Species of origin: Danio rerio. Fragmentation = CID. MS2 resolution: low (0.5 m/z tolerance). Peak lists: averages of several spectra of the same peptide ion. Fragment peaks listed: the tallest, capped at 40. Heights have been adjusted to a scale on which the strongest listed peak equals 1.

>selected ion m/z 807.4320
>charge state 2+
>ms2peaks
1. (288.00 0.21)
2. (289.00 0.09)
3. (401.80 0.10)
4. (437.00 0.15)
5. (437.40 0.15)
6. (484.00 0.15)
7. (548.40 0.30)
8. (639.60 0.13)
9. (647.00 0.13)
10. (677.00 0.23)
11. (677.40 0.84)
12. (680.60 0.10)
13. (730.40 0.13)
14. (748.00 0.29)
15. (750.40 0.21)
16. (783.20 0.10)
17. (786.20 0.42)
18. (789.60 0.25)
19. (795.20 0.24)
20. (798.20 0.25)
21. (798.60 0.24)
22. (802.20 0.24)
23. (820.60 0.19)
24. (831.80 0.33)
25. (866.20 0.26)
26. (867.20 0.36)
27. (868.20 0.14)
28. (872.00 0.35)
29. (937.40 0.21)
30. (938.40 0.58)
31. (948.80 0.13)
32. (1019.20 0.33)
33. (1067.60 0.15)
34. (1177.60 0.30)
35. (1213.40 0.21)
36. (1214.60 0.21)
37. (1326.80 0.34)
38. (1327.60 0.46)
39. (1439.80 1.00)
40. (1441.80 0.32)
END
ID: Q(pyro)VLLSAAEAAEM(ox)ILR 99%
Modified residues: cyclisation to pyroglutamate on Q1 and oxidation on M12
Matched intensity: 42%
Bonds covered: 8 of 14
Residues whose order the peaks leave open: Q1-L4, S5-A6, A7-E8, E11-M12
Fragment ions:
b14	1439.80
y5	677.40
y9	1019.20
y11	1177.60
y6	748.00
b9	866.20
p-H2O(2+)	798.20
y7-NH3	802.20
b8	795.20
b12	1213.40
y2	288.00
b10	937.40
b4	437.00